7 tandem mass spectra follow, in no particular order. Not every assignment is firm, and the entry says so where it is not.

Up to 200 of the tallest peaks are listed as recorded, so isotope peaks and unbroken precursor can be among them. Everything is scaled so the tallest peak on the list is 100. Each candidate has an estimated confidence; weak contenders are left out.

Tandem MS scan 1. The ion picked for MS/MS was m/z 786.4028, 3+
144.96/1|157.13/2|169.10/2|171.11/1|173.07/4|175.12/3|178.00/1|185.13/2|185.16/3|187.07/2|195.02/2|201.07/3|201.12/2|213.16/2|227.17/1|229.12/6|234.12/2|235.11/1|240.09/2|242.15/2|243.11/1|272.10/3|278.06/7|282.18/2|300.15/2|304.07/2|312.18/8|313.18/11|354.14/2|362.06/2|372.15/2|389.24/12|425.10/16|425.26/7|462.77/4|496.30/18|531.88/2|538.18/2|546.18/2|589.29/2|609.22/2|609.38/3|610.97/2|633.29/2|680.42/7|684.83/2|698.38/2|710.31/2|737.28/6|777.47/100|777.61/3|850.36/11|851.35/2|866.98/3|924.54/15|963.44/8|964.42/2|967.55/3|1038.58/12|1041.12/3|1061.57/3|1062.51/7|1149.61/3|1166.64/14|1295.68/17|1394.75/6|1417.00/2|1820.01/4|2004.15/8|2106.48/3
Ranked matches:
1. C[+119.0041]MALAQLLVEQNFPAIAIHR	0.40
Fragment assignments:
157.13 int(AL-CO)
169.10 int(PA)
175.12 y1
185.13 int(AL)
185.16 int(LV-CO)
195.02 a1
201.12 int(VE-CO)
213.16 int(LV)
227.17 int(LL)
229.12 int(VE)
242.15 int(QL)
243.11 int(QN)
282.18 int(PAI)
312.18 y2
313.18 int(LAQ)
354.14 int(EQN-H2O)
372.15 int(EQN)
389.24 y7++
425.10 b3
425.26 y3
462.77 y8++
496.30 y4
538.18 b4
609.22 b5
609.38 y5
680.42 y6
737.28 b6
777.47 y7
850.36 b7
924.54 y8
963.44 b8
1038.58 y9
1062.51 b9
1149.61 y10-NH3
1166.64 y10
1295.68 y11
1394.75 y12
1820.01 y16
2004.15 y18

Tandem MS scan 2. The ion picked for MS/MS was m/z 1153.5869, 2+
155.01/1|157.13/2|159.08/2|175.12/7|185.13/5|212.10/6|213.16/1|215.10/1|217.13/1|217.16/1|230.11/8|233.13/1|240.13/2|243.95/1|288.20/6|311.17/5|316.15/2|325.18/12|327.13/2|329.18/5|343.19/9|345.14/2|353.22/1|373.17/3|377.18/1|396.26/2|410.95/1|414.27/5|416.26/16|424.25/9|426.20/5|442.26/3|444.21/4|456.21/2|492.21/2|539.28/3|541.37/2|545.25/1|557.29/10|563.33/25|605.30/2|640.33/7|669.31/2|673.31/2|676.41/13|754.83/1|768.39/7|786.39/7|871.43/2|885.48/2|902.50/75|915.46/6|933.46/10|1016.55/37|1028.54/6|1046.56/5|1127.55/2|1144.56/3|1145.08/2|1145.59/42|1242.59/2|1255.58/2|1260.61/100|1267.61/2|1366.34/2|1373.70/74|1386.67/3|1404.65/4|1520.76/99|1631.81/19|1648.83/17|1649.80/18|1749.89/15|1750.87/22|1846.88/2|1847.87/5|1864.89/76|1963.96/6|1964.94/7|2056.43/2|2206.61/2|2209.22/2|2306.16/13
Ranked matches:
1. EIAKLDDFLDLNHKYWER isolated at M+1	0.35
2. EIAKDLDFLDLNHKYWER isolated at M+1	0.10
The peaks leave doubt about the order of one residue pair.
Fragment assignments (best match):
157.13 int(IA-CO)
175.12 y1
185.13 int(IA)
414.27 a4
424.25 b4-H2O
442.26 b4
768.39 b7-NH3
915.46 b8-NH3
1028.54 b9-NH3
1144.56 precursor-NH3++
1145.59 y8
1242.59 y9-H2O
1260.61 y9
1373.70 y10
1520.76 y11
1846.88 y14-NH3
1847.87 y14-NH3 isotope

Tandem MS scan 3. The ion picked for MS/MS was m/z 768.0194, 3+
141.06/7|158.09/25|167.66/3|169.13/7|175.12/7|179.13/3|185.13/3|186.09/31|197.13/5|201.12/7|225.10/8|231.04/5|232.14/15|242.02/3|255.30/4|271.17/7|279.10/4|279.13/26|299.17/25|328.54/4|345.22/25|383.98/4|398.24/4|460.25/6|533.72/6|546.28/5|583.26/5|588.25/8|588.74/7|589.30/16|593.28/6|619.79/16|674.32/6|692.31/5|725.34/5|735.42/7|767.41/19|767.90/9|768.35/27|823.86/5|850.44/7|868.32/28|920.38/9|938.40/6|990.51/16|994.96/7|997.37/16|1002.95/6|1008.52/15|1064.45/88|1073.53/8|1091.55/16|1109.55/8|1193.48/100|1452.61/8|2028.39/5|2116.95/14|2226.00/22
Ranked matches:
1. NALVSHLDGTTPVC[+305.0682]EDIGR	0.40
Fragment assignments:
158.09 a2
169.13 int(PV-CO)
175.12 y1
185.13 int(AL)
186.09 b2
197.13 int(PV)
225.10 int(SH)
232.14 y2
271.17 a3
299.17 b3
345.22 y3
398.24 b4
460.25 y4
546.28 b11-H2O++
588.25 y8-H2O++
588.74 y8-NH3++
589.30 y5
735.42 b7
850.44 b8
990.51 b10-H2O
997.37 y6
1008.52 b10
1064.45 b18++
1091.55 b11-H2O
1109.55 b11
1193.48 y8
1452.61 y11
2116.95 y17

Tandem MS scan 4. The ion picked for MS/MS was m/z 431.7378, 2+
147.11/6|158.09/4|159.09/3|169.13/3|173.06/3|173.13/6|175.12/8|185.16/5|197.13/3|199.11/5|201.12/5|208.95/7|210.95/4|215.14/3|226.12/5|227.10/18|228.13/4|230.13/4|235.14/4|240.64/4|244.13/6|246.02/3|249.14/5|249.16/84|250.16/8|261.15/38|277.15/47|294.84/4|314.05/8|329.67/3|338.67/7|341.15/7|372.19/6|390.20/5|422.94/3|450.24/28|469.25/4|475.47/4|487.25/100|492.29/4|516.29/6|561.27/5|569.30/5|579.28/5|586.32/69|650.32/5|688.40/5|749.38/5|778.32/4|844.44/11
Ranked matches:
1. LYVPENK	0.99
Monoisotopic mass: 861.4596 Da | Explained intensity: 69% | Bond coverage: 6 of 6 | Peptide ends: one end was not made by the enzyme
Fragment assignments:
147.11 y1
169.13 int(VP-CO)
197.13 int(VP)
199.11 int(PE-CO)
227.10 int(PE)
244.13 y4++
249.16 a2
250.16 a2 isotope
261.15 y2
277.15 b2
341.15 int(PEN)
372.19 y3-H2O
390.20 y3
487.25 y4
586.32 y5
749.38 y6

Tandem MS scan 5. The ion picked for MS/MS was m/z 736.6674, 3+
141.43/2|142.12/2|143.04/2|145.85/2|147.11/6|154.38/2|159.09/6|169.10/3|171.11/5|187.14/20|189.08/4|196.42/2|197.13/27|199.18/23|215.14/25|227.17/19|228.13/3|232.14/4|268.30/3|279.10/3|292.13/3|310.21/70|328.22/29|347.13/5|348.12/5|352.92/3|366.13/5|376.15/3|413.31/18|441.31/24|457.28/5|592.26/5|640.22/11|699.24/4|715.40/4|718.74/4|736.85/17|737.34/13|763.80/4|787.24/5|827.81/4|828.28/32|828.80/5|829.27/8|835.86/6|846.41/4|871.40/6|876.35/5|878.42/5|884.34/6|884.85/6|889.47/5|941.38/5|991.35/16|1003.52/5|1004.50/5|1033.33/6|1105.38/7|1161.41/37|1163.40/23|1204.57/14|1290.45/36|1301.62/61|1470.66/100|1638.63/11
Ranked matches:
1. ITLIIGGSYGAGNYGMC[+305.0682]GR	0.90
Monoisotopic mass: 2206.9809 Da | Explained intensity: 47% | Bond coverage: 10 of 18
Fragment assignments:
171.11 int(IG)
187.14 a2
197.13 b2-H2O
199.18 int(LI-CO)
215.14 b2
227.17 int(LI)
228.13 int(IGG)
232.14 y2
292.13 int(YGA)
310.21 b3-H2O
328.22 b3
413.31 a4
441.31 b4
640.22 y3
718.74 y11-NH3++
827.81 y14++
828.28 y5
884.34 y15++
991.35 y6
1105.38 y7
1290.45 y10

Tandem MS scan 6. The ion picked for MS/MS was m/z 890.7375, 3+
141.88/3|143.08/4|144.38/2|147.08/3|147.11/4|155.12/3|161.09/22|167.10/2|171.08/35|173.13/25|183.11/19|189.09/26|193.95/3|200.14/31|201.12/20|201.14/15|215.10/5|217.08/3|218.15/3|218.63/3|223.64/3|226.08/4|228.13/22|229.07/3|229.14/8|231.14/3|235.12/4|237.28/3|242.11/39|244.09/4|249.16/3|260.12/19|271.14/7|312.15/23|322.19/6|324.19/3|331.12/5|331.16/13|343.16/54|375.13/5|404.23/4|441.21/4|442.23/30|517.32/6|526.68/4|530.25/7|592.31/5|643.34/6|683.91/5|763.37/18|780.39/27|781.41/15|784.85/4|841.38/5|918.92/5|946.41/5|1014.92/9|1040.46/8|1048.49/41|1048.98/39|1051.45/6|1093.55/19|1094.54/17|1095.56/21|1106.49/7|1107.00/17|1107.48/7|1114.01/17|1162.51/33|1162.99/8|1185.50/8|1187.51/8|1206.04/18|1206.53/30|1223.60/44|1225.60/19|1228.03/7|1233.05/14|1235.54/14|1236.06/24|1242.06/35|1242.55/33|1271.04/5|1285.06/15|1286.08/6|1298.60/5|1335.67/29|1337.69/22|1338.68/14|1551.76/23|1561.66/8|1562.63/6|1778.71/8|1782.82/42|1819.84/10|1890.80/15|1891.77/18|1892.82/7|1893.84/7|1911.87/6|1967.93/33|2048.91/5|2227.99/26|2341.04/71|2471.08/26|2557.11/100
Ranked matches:
1. TSAAQAIHPGCGFLSENM[+15.9949]EFAELCK	0.60
2. TSAAQAIHP[+15.9949]GCGFLSENMEFAELCK	0.05
The peaks do not settle the modification site.
Fragment assignments (best match):
147.11 y1
161.09 a2
171.08 b2-H2O
189.09 b2
242.11 b3-H2O
260.12 b3
331.16 b4
441.21 b5-H2O
530.25 b6
643.34 b7
763.37 b8-NH3
780.39 b8
1106.49 y20++
1107.00 y20++ isotope
1206.04 y22++
1233.05 y23-NH3++
1285.06 y24++
1890.80 y17

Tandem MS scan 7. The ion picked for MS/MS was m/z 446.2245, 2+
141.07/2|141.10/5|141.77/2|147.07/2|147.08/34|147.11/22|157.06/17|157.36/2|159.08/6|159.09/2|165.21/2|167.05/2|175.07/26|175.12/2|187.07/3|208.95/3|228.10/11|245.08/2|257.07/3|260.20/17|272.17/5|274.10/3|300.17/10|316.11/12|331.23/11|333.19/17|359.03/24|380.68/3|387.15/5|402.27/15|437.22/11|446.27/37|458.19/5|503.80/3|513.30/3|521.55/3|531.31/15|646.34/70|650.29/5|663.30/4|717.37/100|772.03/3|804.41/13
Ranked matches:
1. SSADEAALK	0.99
Monoisotopic mass: 890.4345 Da | Explained intensity: 74% | Bond coverage: 8 of 8 | Peptide ends: one end was not made by the enzyme
Fragment assignments:
141.07 int(SA-H2O)
147.08 a2
147.11 y1
157.06 b2-H2O
159.08 int(SA)
175.07 b2
187.07 int(AD)
228.10 b3-H2O
245.08 int(DE)
260.20 y2
274.10 int(SAD)
316.11 int(ADE)
331.23 y3
387.15 int(ADEA)
402.27 y4
437.22 precursor-H2O++
513.30 y5-H2O
531.31 y5
646.34 y6
717.37 y7
804.41 y8

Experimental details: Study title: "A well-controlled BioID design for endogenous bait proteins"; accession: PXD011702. Species sampled: Homo sapiens. Proteolysis was carried out with trypsin. Data were collected on Q Exactive. Peaks come from MaxQuant's processed lists, in which most multiply charged fragments are given as 1+.